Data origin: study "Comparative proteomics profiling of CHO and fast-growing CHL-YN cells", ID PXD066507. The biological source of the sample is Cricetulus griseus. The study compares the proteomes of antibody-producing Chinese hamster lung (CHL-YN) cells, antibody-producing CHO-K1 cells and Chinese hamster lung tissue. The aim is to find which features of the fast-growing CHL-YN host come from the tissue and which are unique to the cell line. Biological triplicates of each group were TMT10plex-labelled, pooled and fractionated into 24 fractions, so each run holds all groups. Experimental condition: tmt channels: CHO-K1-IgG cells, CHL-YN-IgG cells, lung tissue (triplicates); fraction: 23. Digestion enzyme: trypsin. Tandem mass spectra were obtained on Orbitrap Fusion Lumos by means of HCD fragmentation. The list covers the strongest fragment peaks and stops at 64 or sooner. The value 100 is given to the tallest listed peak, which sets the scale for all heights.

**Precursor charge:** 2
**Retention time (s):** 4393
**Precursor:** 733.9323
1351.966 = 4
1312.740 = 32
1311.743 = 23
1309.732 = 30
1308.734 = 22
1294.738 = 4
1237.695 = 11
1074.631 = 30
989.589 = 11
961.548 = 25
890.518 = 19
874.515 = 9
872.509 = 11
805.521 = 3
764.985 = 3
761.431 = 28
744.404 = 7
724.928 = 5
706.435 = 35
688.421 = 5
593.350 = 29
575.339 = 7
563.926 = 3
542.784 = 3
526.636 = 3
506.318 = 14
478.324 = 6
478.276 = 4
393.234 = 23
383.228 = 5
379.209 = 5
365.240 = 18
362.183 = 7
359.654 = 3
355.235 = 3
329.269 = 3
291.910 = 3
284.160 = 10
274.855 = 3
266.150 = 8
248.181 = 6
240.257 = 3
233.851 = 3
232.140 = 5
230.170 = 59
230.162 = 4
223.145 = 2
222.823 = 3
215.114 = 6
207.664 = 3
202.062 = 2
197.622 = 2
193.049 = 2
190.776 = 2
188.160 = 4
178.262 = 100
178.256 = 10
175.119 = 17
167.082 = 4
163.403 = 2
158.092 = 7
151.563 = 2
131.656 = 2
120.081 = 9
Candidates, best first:
- [TMT6plex]-YLSLPSVVFGR, confident
Chemical formula: C67[13C]4H112N15[15N]O17; Calculated monoisotopic mass: 1465.8496 Da; Intensity explained: 57%; Backbone bonds with an ion: 9 of 10; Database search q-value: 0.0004; Protein match: UDP-glucuronosyltransferase (LOC100755423, G3IET7); Taxon: Cricetulus griseus; Stretches of unproven order: P5-S6
Fragment annotation: 175.119 y_1, 232.140 y_2, 379.209 y_3, 478.276 y_4, 761.431 y_7, 874.515 y_8, 961.548 y_9, 1074.631 y_10, 393.234 b_1, 506.318 b_2, 593.350 b_3, 706.435 b_4, 890.518 b_6, 989.589 b_7, 158.092 y_1-17, 215.114 y_2-17, 362.183 y_3-17, 744.404 y_7-17, 575.339 b_3-18, 688.421 b_4-18, 872.509 b_6-18, 365.240 a_1, 478.324 a_2, 724.928 parent-18^2, 266.150 int. PSV-18, 284.160 int. PSV, 383.228 int. PSVV, 120.081 immonium F, 230.170 intact tag